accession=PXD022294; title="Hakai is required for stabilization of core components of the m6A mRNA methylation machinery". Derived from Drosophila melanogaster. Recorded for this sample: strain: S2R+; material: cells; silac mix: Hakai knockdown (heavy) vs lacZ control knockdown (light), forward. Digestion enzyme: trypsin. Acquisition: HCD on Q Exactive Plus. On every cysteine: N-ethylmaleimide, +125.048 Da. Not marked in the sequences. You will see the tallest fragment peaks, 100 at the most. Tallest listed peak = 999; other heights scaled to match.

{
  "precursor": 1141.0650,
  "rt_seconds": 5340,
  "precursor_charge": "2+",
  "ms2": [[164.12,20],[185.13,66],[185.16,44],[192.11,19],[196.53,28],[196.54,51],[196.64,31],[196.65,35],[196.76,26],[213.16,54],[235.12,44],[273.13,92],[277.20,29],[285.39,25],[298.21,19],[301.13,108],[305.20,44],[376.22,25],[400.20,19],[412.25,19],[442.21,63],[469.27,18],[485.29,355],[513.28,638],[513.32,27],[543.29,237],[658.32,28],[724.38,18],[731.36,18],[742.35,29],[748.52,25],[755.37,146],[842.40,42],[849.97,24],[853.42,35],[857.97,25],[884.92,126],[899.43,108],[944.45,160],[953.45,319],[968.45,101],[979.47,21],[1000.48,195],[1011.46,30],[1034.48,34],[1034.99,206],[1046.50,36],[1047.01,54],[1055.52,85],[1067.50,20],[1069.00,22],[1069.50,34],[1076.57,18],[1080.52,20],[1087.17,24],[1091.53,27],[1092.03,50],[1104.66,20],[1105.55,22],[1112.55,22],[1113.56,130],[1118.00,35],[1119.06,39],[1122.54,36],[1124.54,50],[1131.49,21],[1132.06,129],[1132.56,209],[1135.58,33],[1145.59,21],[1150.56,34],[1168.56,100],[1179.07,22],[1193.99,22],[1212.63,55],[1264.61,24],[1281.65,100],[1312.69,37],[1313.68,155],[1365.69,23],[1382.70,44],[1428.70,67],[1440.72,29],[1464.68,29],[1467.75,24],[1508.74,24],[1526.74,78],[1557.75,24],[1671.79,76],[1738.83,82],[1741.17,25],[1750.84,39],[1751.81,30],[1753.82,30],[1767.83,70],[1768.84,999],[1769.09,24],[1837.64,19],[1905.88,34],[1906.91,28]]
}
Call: VIYHPNEDTVITGSPDMNIR[Label:13C(6)15N(4)]
Certainty: confident
Also possible: n/a
Mods: a heavy SILAC label on R20
Formula: C92[13C]6H155N23[15N]4O33S
Error: +3.1 ppm
Matched intensity: 78%
Bond coverage: 19 of 19
Protein match: Pre-mRNA-processing factor 19 (Prp19, Q7KLW9)
Species: Drosophila melanogaster
Neutral mass: 2280.115 Da
Identified fragments:
  185.13 y1
  185.16 a2
  213.16 b2
  235.12 int. HP
  273.13 int. YH-CO
  298.21 y2
  301.13 int. YH
  376.22 b3
  412.25 y3
  485.29 a4
  513.28 b4
  543.29 y4
  658.32 y5
  724.38 b6
  755.37 y6
  842.40 y7
  853.42 b7
  884.92 y16^2+
  899.43 y8
  944.45 y17-H2O^2+
  953.45 y17^2+
  968.45 b8
  1000.48 y9
  1034.99 y18^2+
  1069.50 b9
  1091.53 y19^2+
  1092.03 y19^2+ isotope
  1113.56 y10
  1132.06 parent-H2O^2+
  1132.56 parent-NH3^2+
  1150.56 b10-H2O
  1168.56 b10
  1212.63 y11
  1264.61 b11-NH3
  1281.65 b11
  1313.68 y12
  1382.70 b12
  1428.70 y13
  1508.74 b14-H2O
  1526.74 b14
  1557.75 y14
  1671.79 y15
  1738.83 b16
  1750.84 y16-H2O
  1751.81 y16-NH3
  1768.84 y16